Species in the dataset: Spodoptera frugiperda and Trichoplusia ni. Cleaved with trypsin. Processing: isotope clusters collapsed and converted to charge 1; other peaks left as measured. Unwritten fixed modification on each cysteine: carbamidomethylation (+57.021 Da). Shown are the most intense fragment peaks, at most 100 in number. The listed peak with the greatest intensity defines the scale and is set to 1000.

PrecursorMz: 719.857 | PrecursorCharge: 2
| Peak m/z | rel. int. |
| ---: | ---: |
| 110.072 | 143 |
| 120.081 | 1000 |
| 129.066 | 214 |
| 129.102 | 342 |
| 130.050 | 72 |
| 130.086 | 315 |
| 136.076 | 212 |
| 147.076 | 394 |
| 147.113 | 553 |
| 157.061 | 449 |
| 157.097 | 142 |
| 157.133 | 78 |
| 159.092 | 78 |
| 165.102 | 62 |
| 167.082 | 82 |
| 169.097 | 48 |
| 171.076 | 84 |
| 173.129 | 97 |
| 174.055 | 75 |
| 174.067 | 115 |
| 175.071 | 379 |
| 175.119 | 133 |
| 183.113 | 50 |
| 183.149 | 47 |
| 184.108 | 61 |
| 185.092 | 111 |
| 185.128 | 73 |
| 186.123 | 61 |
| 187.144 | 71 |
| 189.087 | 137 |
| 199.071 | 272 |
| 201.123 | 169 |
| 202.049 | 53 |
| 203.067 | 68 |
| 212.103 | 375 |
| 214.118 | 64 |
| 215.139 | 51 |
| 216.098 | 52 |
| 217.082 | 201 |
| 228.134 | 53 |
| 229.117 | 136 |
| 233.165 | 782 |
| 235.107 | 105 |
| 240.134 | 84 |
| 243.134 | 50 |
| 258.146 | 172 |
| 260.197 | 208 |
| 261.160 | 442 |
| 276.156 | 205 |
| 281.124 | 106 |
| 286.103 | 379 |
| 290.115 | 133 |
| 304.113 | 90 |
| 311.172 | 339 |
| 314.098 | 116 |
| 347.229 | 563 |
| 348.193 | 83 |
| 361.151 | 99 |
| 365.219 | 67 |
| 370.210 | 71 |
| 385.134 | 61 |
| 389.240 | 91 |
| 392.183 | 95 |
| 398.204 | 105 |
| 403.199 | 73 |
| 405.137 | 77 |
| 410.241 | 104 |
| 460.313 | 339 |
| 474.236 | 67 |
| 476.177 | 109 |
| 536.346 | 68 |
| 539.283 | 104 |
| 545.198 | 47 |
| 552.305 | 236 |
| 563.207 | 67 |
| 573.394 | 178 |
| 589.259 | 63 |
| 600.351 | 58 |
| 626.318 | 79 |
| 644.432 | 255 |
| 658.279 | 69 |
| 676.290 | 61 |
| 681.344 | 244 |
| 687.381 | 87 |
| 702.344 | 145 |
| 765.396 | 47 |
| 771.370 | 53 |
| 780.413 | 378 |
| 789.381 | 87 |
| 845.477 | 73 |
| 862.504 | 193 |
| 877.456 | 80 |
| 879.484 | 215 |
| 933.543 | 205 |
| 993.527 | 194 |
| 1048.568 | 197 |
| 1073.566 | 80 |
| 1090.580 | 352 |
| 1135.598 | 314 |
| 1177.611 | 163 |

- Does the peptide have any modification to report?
  Yes, list dioxidation on W7.

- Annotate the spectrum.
  129.102 -> y1-H2O; 130.086 -> y1-NH3; 147.076 -> a2; 147.113 -> y1; 157.061 -> b2-H2O; 159.092 -> Imm-W; 175.071 -> b2; 260.197 -> y2; 286.103 -> b3-H2O; 304.113 -> b3; 347.229 -> y3; 361.151 -> int. AW[+31.9898]A; 403.199 -> int. W[+31.9898]AL; 405.137 -> int. DAW[+31.9898]; 460.313 -> y4; 474.236 -> int. AW[+31.9898]AL; 476.177 -> int. DAW[+31.9898]A; 573.394 -> y5; 644.432 -> y6; 845.477 -> y7-NH3; 862.504 -> y7; 933.543 -> y8; 1048.568 -> y9; 1135.598 -> y10

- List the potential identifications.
  1) SSESDAW[+31.9898]ALLSLK (confidence 90%)

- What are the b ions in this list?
  b2 and b3.

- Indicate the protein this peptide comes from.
  Forkhead box protein K1 (LOC118263974, A0A9R0EGM4, Spodoptera frugiperda), residues 9 to 21 (other genes whose proteins hold it: 2).

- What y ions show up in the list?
  y1, y2, y3, y4, y5, y6, y7, y8, y9 and y10.

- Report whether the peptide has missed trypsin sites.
  None were missed.